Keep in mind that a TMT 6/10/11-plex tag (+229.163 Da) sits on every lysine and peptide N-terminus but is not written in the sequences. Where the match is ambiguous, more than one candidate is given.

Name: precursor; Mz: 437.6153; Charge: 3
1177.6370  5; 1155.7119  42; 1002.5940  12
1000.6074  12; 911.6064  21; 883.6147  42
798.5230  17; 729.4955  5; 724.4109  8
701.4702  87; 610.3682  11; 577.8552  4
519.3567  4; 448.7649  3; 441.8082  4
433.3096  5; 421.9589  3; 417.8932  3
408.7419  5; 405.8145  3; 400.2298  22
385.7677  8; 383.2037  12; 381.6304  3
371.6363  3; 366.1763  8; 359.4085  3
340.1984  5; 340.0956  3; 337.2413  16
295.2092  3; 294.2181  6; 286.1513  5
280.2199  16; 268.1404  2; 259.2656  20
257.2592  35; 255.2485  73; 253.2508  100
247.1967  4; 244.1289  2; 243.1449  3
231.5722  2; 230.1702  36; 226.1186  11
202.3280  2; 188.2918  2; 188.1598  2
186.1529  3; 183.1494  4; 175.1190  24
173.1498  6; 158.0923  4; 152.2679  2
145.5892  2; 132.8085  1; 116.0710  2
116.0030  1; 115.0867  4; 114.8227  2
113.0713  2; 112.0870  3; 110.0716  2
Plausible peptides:
1) KNPIPQR, very high
Mass error: +0.4 ppm; Bonds covered: 5 of 6; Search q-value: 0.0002; Stretches of unproven order: P5-Q6
Fragment annotation:
- 112.09: R-NH3 immonium
- 158.09: y1-NH3
- 175.12: y1
- 230.17: cleaved tag
- 286.15: y2-NH3
- 294.22: b1++
- 383.20: y3-NH3
- 400.23: y3
- 610.37: y5
- 701.47: b2
- 724.41: y6
- 798.52: b3
- 883.61: a4
- 911.61: b4

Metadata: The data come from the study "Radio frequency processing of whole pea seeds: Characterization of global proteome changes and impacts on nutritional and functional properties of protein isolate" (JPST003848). Sample species: Lathyrus oleraceus subsp. oleraceus. Sample conditions: material: seed protein isolate. Peptides were produced with trypsin as the protease. Instrument: Q Exactive.